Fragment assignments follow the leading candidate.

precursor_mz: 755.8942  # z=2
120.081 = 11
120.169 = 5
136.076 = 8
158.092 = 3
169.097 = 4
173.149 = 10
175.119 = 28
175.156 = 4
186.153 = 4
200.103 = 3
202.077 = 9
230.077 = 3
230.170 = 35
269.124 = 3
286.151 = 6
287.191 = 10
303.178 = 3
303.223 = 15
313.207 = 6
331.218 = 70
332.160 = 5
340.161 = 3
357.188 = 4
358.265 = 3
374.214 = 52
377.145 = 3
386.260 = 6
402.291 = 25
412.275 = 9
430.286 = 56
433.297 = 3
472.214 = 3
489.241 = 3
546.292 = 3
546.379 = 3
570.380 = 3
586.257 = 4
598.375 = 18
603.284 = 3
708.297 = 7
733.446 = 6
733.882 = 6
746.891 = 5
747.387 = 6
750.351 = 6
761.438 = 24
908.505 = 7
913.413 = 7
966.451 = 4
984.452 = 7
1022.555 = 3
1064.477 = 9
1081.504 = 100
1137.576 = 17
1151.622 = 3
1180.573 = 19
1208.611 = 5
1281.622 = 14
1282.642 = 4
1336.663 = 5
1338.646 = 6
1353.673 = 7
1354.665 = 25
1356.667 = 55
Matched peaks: y1 +R at 175.12, y2 +Q at 303.18, y3 +A at 374.21, y4 +D at 489.24, y5 +N at 603.28, y6 +F at 750.35, y7 +Y at 913.41, y8 +A at 984.45, y9 +P at 1081.50, y10 +V at 1180.57, b1 +(tmt)-T at 331.22, b2 +V at 430.29, b4 +PA at 598.38, b5 +Y at 761.44, b6 +F at 908.51, b7 +N at 1022.56, b8 +D at 1137.58, b9 +A at 1208.61, b10 +Q at 1336.66, y1-NH3 at 158.09, y2-NH3 at 286.15, y3-NH3 at 357.19, y4-NH3 at 472.21, y5-NH3 at 586.26, y9-NH3 at 1064.48, b2-H2O at 412.28, a1 at 303.22, a2 at 402.29, a4 at 570.38, a5 at 733.45, p-H2O²⁺ at 746.89, p-NH3²⁺ at 747.39, internal-PA at 169.10, internal-AQ at 200.10, internal-ND at 230.08, internal-PAY at 332.16, internal-FND at 377.15, internal-PAYFND at 708.30, F immonium at 120.08, Y immonium at 136.08, cleaved tag at 230.17
Likeliest peptide: (tmt)-TVPAYFNDAQR
Match confidence: high, 99%
Mods: a TMT 6/10/11-plex tag on the N-terminus | Theoretical neutral mass: 1509.7779 Da | Precursor error: -2.7 ppm | Backbone bonds with an ion: 10 of 10 | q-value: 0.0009 | Cleavage: one end was not made by the enzyme | Order not shown by the fragments: none

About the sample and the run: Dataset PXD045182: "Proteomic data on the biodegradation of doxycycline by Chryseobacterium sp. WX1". Sample from Chryseobacterium sp. P567. Recorded for this sample: strain: WX1; material: cells; time: 24 h; medium: doxycycline degradation medium. The digest was prepared with trypsin. Spectra were acquired by HCD fragmentation; the instrument was Orbitrap Exploris 480.